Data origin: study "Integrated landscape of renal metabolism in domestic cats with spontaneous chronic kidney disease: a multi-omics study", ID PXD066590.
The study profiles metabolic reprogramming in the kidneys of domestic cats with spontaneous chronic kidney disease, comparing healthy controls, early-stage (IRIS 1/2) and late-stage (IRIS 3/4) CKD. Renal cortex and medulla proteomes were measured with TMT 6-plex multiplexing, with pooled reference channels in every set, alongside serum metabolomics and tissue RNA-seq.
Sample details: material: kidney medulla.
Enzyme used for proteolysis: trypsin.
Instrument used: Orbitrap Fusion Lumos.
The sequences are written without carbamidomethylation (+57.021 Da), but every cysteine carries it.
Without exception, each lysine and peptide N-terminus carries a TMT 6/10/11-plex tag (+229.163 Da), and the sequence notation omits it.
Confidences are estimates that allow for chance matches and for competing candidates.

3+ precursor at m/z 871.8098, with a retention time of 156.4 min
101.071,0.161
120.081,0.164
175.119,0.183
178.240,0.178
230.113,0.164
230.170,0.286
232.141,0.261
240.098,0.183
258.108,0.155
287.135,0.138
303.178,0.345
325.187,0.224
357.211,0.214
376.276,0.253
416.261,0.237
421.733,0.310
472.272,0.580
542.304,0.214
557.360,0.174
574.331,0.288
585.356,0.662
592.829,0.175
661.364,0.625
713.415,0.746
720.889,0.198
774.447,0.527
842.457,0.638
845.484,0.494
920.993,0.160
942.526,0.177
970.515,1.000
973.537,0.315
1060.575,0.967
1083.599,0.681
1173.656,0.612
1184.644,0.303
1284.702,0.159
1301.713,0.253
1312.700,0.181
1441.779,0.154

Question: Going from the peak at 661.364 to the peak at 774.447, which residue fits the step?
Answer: A difference of 113.083 is observed; it matches leucine or isoleucine (L/I), residue mass 113.084.

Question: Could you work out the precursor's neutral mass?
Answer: A neutral mass of 2612.408 Da follows from (m/z − 1.00728) × 3.

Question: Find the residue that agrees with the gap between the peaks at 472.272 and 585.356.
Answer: Gap of 113.084 observed, consistent with residue mass 113.084 for leucine or isoleucine (L/I).

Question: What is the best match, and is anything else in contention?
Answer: GGQLQEQLTQQLSQALSSAIAGR
Confidence: very strong, 99%

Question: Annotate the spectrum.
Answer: imm Q 101.071 | y(1) 175.119 | int TQ 230.113 | cleaved tag 230.170 | y(2) 232.141 | int QE-H2O 240.098 | int QE 258.108 | int SQA 287.135 | y(3) 303.178 | y(4) 416.261 | b(3) 472.272 | a(4) 557.360 | y(6) 574.331 | b(4) 585.356 | y(7) 661.364 | b(5) 713.415 | y(8) 774.447 | b(6) 842.457 | y(9) 845.484 | a(7) 942.526 | b(7) 970.515 | y(10) 973.537 | y(11) 1060.575 | b(8) 1083.599 | y(12) 1173.656 | b(9) 1184.644 | y(13)-NH3 1284.702 | y(13) 1301.713 | b(10) 1312.700

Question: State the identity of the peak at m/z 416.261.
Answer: The peak at m/z 416.261 is the ion y(4), which here means the last 4 residues (IAGR), charge 1+.

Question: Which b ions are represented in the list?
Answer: b3, b4, b5, b6, b7, b8, b9 and b10.